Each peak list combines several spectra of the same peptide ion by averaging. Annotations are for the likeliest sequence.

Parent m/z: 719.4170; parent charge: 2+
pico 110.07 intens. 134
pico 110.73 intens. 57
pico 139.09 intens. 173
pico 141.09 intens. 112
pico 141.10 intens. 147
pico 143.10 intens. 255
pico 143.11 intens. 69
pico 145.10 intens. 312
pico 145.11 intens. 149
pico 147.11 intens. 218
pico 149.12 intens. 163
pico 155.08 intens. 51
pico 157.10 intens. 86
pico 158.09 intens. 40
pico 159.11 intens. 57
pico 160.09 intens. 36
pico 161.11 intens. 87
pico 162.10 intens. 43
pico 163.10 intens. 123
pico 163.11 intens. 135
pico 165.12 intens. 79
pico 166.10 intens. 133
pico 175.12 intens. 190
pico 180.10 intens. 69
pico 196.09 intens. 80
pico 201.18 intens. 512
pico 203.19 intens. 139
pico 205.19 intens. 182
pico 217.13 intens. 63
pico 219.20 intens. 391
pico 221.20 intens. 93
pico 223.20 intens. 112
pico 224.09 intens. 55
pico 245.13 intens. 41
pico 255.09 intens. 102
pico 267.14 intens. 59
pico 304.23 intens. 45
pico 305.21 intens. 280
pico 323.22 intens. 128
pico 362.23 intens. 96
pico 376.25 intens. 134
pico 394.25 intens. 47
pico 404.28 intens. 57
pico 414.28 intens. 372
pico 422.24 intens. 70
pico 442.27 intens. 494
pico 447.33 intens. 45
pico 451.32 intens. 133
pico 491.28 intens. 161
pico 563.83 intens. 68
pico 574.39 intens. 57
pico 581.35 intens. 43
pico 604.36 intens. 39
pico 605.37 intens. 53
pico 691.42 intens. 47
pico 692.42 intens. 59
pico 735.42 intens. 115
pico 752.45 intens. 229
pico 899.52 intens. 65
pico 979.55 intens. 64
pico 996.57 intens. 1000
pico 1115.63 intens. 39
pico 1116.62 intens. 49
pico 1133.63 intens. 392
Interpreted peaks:
- immonium H, 110.07
- y1-NH3, 158.09
- y1, 175.12
- intact tag, 305.21
- a1, 414.28
- internal-PGPGL, 422.24
- b1, 442.27
- y6-NH3, 581.35
- y8-NH3, 735.42
- y8, 752.45
- y9, 899.52
- y10-NH3, 979.55
- y10, 996.57
Top hit: (+304.21)-HPFPGPGLGVR
Assignment confidence: 90%
Molecular formula: C60[13C]7H104N19[15N]O15
Intensity explained: 34%
Cleavages seen: 4 of 10

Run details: The biological source of the sample is Escherichia coli. Ions fragmented via HCD.